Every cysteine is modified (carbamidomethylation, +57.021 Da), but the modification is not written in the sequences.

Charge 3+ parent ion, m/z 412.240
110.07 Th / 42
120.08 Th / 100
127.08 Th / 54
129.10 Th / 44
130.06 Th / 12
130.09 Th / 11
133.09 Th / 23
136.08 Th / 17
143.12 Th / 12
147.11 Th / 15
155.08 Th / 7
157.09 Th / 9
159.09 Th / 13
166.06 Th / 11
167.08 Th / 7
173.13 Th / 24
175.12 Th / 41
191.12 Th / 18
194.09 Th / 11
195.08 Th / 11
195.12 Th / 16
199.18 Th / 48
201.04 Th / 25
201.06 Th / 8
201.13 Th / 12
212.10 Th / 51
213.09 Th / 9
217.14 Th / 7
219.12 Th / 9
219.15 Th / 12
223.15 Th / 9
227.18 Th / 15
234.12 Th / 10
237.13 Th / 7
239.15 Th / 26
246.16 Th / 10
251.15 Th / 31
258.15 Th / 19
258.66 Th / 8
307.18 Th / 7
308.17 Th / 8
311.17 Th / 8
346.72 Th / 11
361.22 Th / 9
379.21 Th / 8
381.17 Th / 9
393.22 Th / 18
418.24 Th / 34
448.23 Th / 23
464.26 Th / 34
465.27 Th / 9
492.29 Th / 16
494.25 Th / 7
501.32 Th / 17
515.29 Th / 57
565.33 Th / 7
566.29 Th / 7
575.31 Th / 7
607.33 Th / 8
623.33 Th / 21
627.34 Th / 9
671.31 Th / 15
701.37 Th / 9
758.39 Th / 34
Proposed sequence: LLLHGWPGSVR [99%]
Elemental formula: C58H91N17O13
Share of listed intensity explained: 31%
Bonds covered: 8 of 10
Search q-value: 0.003
Measured neutral mass: 1233.698 Da
Peptide ends: one end was not made by the enzyme
Marked peaks: 175.12 is y(1) | 361.22 is y(3) | 418.24 is y(4) | 515.29 is y(5) | 258.15 is y(5)^2 | 701.37 is y(6) | 758.39 is y(7) | 448.23 is y(8)^2 | 227.18 is b(2) | 199.18 is a(2) | 308.17 is internal-LHG | 381.17 is internal-HGW | 494.25 is internal-LHGW | 110.07 is immonium H | 159.09 is immonium W

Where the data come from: The analysed material came from Tenebrio molitor. Sample conditions: material: ovary; time: 1 days post-eclosion. The protease used was trypsin. The instrument was Q Exactive HF, and the fragmentation method was HCD.